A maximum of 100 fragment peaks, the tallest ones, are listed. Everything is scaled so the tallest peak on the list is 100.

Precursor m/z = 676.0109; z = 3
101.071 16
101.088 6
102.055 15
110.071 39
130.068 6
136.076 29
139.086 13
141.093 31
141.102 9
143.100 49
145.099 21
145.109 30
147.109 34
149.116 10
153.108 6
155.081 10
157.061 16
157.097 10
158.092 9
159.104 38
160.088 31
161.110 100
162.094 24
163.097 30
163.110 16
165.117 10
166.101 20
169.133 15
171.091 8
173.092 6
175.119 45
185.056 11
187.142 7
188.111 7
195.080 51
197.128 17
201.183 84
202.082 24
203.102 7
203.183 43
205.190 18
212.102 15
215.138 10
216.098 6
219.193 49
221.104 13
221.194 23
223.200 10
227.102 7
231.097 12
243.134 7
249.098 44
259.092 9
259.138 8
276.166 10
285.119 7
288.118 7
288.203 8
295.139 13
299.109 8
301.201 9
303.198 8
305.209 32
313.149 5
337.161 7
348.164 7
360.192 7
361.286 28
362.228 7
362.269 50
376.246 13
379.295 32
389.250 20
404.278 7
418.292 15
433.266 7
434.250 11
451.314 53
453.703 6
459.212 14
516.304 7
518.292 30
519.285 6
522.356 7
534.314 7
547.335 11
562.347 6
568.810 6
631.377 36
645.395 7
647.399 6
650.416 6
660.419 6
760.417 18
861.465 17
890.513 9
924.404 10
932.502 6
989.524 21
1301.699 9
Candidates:
- SNTADVHGAALGATEIELTR	confident
Precursor error: -0.9 ppm | Source protein: Transketolase (MAE_14970, B0JUD1) | Taxon: Microcystis aeruginosa | Observed mass: 2025.011 Da | Residues whose order the peaks leave open: S1-N2, T3-H7, G8-L11
Ions assigned: {"102.055": "imm(E)", "110.071": "imm(H)", "158.092": "y1-NH3", "175.119": "y1", "185.056": "b2-NH3", "202.082": "b2", "259.138": "y2-NH3", "276.166": "y2", "285.119": "b3-H2O", "389.250": "y3", "453.703": "b10-H2O²⁺", "518.292": "y4", "631.377": "y5", "760.417": "y6", "861.465": "y7", "932.502": "y8", "989.524": "y9", "1301.699": "y13"}

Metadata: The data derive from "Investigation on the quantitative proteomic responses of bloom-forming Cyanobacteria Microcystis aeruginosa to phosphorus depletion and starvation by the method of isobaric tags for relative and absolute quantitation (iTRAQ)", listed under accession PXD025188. Sample species: Microcystis aeruginosa. Proteolytic enzyme: trypsin. Fragment spectra were generated by HCD and measured on Q Exactive HF.